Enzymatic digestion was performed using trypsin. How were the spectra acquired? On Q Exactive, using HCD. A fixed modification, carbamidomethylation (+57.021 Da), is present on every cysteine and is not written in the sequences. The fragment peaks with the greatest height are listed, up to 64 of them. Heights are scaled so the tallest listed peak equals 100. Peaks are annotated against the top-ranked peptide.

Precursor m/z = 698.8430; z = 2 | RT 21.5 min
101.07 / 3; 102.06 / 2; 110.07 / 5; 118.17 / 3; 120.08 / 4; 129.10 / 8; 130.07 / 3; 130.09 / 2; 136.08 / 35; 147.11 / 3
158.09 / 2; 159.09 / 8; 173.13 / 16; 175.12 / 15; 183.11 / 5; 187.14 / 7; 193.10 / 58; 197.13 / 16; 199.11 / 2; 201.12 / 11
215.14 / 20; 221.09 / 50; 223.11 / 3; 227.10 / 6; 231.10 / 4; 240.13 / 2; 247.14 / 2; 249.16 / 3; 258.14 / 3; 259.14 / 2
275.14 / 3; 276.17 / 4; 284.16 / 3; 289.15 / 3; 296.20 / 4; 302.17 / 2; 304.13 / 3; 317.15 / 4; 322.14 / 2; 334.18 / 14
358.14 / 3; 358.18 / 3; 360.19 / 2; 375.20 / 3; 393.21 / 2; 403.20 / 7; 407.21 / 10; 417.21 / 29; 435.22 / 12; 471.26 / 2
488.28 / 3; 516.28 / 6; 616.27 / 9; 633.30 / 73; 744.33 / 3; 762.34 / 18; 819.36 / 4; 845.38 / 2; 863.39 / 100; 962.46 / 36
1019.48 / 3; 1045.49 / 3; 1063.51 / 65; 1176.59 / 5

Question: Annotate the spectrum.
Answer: 102.06 immonium E, 136.08 immonium Y, 158.09 y_1-NH3, 173.13 int(TV-CO), 175.12 y_1, 183.11 int(TV-H2O), 187.14 int(IT-CO), 193.10 a_2, 197.13 int(IT-H2O), 199.11 int(EP-CO), 201.12 int(TV), 215.14 int(IT), 221.09 b_2, 227.10 int(EP), 231.10 int(TE), 259.14 y_2-NH3, 276.17 y_2, 284.16 int(TVT-H2O), 302.17 int(TVT), 334.18 b_3, 358.14 int(PEM), 407.21 y_3, 417.21 b_4-H2O, 435.22 b_4, 516.28 b_5-H2O, 616.27 y_5-NH3, 633.30 y_5, 744.33 y_6-H2O, 762.34 y_6, 845.38 y_7-H2O, 863.39 y_7, 962.46 y_8, 1045.49 y_9-H2O, 1063.51 y_9, 1176.59 y_10

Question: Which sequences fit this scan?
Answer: GYITVTEPEMTR
Confidence: 0.99

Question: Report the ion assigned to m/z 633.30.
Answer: That peak, m/z 633.30, is y_5: the last 5 residues (PEMTR), charge 1+.